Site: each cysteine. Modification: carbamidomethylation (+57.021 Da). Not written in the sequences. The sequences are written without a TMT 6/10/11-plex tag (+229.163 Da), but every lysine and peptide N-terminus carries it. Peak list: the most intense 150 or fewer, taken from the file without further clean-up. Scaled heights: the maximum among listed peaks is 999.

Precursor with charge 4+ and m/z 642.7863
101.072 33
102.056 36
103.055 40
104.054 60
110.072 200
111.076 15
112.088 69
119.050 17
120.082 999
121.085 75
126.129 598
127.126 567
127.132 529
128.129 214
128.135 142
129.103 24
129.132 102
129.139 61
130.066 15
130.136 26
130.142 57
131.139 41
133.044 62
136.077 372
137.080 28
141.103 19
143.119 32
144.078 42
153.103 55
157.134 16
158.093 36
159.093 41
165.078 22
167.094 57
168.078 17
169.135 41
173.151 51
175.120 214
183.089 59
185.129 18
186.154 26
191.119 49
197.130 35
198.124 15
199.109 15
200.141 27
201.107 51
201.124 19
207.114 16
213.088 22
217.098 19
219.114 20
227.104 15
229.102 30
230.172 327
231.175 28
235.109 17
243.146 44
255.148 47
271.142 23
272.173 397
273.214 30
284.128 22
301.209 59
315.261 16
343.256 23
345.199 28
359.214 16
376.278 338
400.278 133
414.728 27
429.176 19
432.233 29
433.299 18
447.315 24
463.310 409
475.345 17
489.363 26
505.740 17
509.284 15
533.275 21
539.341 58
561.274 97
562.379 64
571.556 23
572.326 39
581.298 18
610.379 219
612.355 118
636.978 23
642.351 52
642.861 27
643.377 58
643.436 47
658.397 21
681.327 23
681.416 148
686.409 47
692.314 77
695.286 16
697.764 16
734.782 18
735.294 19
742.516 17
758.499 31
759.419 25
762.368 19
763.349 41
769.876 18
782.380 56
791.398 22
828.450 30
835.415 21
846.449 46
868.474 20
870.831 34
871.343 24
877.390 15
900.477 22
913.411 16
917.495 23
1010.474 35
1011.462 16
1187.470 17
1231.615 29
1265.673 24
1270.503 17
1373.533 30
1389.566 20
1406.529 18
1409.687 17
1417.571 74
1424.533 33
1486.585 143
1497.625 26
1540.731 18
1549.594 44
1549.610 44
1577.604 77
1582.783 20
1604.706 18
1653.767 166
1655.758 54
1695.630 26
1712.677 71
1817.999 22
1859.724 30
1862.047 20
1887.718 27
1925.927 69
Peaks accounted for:
mz,ion
120.082,F immonium
126.129,reporter ion
127.126,reporter ion
127.132,reporter ion
463.310,y2
136.077,Y immonium
376.278,y1
230.172,intact tag
610.379,y3
128.129,reporter ion
681.416,y4
128.135,reporter ion
129.132,reporter ion
561.274,b3
1577.604,b12
692.314,b4
121.085,F immonium isotope
1417.571,b11
133.044,C(cam) immonium
129.139,reporter ion
104.054,M immonium
130.142,reporter ion
191.119,internal-FA-CO
1549.610,a12
763.349,b5
131.139,reporter ion
102.056,E immonium
432.233,b2
345.199,b1
231.175,intact tag isotope
137.080,Y immonium isotope
130.136,reporter ion
533.275,a3
219.114,internal-FA
217.098,internal-FS-H2O
235.109,internal-FS
207.114,internal-FS-CO
877.390,b6
ID: DSEMANSSNTECYFAFSK and a sodium ion in place of a proton (+21.982 Da), position not fixed by the fragments (good, 90%)
From protein: Hypothetical lipoprotein (H16_B2304, Q0JYT8); Observed mass: 2567.116 Da

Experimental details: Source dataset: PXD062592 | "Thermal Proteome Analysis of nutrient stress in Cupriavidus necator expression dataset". Sampled organism(s): Cupriavidus necator H16. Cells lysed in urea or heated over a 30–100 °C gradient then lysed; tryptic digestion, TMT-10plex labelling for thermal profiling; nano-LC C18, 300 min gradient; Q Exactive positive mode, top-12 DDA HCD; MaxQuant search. Sample details: strain: H16; material: cells. Digested with trypsin. Mass spectrometer used: Q Exactive. Note that fragments of known charge are reported as if singly charged.